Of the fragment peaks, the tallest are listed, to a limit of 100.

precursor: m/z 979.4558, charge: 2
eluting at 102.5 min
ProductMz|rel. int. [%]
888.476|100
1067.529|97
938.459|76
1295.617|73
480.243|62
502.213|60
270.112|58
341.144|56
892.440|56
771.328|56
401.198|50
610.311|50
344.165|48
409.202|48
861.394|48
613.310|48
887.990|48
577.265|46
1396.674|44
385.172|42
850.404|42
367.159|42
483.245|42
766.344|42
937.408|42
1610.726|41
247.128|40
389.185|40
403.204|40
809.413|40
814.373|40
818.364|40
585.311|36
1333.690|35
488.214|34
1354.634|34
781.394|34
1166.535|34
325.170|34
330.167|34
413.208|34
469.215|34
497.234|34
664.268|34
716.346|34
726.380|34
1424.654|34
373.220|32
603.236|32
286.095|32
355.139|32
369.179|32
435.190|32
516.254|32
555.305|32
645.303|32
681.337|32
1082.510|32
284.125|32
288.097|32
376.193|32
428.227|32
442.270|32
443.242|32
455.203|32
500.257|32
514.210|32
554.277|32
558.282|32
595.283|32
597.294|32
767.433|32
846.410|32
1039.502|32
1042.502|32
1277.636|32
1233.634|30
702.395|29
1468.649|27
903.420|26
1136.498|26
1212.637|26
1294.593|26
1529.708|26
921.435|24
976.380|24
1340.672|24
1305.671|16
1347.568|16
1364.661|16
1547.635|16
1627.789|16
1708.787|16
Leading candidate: AAANREPVEEVEEADTDI
Estimated confidence: 90%
PTMs: none | Formula: C80H128N22O35 | Error: +3.0 ppm | Matched intensity: 17% | Backbone bonds with an ion: 8 of 17 | Order taken from the database: A1-E6, P7-V8, V11-E12, A14-D15, D17-I18
Ion assignments: 247.128: y2, 330.167: y3-H2O, 585.311: a6, 595.283: b6-H2O, 613.310: b6, 809.413: b8, 921.435: b9-NH3, 938.459: b9, 1067.529: b10, 1277.636: b12-H2O, 1295.617: b12, 1424.654: b13, 1610.726: b15

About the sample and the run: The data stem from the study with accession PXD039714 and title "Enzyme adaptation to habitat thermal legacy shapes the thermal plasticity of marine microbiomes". Recorded for this sample: organism: marine sediment microbial community; material: marine sediment proteome. The peptides result from digestion with trypsin. Mass spectrometer used: TripleTOF 5600.